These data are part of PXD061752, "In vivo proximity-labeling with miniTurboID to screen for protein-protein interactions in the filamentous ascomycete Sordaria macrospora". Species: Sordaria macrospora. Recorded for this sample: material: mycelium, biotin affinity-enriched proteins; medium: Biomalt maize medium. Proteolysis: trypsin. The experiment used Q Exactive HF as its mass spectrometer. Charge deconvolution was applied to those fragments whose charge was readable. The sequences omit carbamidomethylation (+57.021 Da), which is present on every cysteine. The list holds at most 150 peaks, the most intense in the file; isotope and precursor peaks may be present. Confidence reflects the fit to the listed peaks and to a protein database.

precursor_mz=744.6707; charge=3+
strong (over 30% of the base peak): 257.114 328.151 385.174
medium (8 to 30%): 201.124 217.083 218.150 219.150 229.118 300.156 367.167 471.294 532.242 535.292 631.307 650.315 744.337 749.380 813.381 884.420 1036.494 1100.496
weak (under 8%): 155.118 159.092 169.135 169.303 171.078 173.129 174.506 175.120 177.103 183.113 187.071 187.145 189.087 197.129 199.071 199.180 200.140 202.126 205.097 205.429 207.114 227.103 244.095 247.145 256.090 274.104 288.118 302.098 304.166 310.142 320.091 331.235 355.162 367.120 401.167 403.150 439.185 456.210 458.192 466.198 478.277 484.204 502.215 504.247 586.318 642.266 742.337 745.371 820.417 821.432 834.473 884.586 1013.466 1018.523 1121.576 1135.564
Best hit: [Formyl]-IDAGFVEGDTVSEAYDGM[Oxidation]IAK, good
Modifications: formylation on the N-terminus and oxidation on M18; Chemical formula: C96H146N22O37S; Monoisotopic mass: 2230.9940 Da; Precursor mass error: -1.7 ppm; Intensity explained: 85%; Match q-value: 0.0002; Source protein: Uncharacterized protein (SMACR_01282, A0A8S8ZXI4); Position in protein: 424-444; Observed mass: 2230.990 Da
Marked peaks:
* 218.150 = y2
* 331.235 = y3
* 535.292 = y5
* 650.315 = y6
* 813.381 = y7
* 884.420 = y8
* 1013.466 = y9
* 1100.496 = y10
* 257.114 = b2
* 328.151 = b3
* 385.174 = b4
* 532.242 = b5
* 631.307 = b6
* 200.140 = y2-H2O
* 201.124 = y2-NH3
* 471.294 = y5-CH4SO
* 586.318 = y6-CH4SO
* 749.380 = y7-CH4SO
* 820.417 = y8-CH4SO
* 1036.494 = y10-CH4SO
* 1135.564 = y11-CH4SO
* 310.142 = b3-H2O
* 742.337 = b7-H2O
* 229.118 = a2
* 300.156 = a3
* 504.247 = a5
* 177.103 = GF-CO internal
* 187.071 = DA internal
* 189.087 = DT-CO internal
* 199.071 = DT-H2O internal
* 205.097 = GF internal
* 217.083 = DT internal
* 219.150 = FV-CO internal
* 244.095 = DAG internal
* 247.145 = FV internal
* 274.104 = GDT internal
* 288.118 = SEA internal
* 302.098 = EGD internal
* 304.166 = GFV internal
* 320.091 = DGM[Oxidation] internal
* 401.167 = VEGD internal
* 202.126 = y2-NH3 isotope